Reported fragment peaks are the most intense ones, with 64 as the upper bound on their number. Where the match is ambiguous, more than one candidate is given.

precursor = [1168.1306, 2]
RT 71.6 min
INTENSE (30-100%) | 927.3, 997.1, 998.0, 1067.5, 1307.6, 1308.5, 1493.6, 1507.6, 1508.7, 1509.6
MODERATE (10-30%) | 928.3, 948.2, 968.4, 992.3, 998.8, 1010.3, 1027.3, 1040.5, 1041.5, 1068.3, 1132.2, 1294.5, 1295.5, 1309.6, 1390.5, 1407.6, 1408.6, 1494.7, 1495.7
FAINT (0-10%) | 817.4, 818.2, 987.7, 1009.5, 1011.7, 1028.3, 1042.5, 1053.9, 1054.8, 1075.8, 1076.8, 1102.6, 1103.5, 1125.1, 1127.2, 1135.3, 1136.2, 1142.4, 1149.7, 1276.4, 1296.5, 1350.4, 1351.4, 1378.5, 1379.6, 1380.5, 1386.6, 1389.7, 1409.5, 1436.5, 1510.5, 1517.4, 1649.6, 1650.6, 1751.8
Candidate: ISAINDAGVGEPAVIPNVEIVEK via the M+1 peak
Assignment confidence: tentative, 60%
Not ruled out: anything else (tentative, 40%)
Neutral mass: 2334.247 Da (M+1 peak)
Assigned peaks: y(8) at 927.3; y(8) 13C at 928.3; b(11)-H2O at 1009.5; b(11)-NH3 at 1010.3; b(11) at 1027.3; b(11) 13C at 1028.3; y(9) at 1040.5; y(21) 2+ at 1067.5; b(14) at 1294.5; y(12) at 1307.6; y(12) 13C at 1308.5; a(15) at 1379.6; b(15)-H2O at 1389.7; b(15)-NH3 at 1390.5; b(15) at 1407.6; b(15) 13C at 1408.6; y(13) at 1436.5; y(14) at 1493.6; y(14) 13C at 1494.7; y(16) at 1649.6; y(16) 13C at 1650.6

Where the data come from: Protein digestion was performed with trypsin. For these spectra the fragmentation method was CID. Low-resolution MS/MS; allow 0.5 m/z on fragment masses.